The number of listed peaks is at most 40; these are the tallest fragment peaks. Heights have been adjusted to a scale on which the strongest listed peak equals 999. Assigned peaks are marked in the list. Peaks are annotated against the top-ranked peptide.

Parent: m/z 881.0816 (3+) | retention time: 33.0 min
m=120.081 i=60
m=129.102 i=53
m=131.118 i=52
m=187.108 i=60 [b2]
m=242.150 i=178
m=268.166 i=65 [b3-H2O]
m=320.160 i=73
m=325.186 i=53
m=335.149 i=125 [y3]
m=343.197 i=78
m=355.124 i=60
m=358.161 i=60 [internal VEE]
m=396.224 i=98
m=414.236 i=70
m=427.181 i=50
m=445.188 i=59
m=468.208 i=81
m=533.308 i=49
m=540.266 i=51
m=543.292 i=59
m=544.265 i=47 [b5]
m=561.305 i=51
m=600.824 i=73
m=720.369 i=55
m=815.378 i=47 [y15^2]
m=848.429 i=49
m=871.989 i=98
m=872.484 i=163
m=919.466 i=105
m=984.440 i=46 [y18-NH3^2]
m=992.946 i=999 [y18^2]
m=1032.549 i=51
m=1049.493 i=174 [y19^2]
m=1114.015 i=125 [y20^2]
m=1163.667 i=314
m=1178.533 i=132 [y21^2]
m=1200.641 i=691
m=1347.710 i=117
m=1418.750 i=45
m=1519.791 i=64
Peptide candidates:
1. VSVEELPEEYSGSMTLGRNLDGCR [high, 90%]
Modifications: none; Molecular formula: C109H177N31O41S2
Likely interfering peptide: LQTAFPALAQTQLCQK, charge 2, m/z 880.97; its peaks: 242.150 -> b2; 343.197 -> b3; 414.236 -> b4; 561.305 -> b5; 720.369 -> y6; 848.429 -> y7; 919.466 -> y8; 1032.549 -> y9; 1200.641 -> y11; 1347.710 -> y12; 1418.750 -> y13; 1519.791 -> y14

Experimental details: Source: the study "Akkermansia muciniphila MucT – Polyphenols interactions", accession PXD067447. The sample was taken from Akkermansia muciniphila ATCC BAA-835. Conditions of this sample: strain: MucT (ATCC BAA-835); material: cells; medium: basal medium; treatment: vehicle control; time: 21 h. The digest was prepared with trypsin. Tandem mass spectra were obtained on Orbitrap Exploris 480 by means of HCD fragmentation.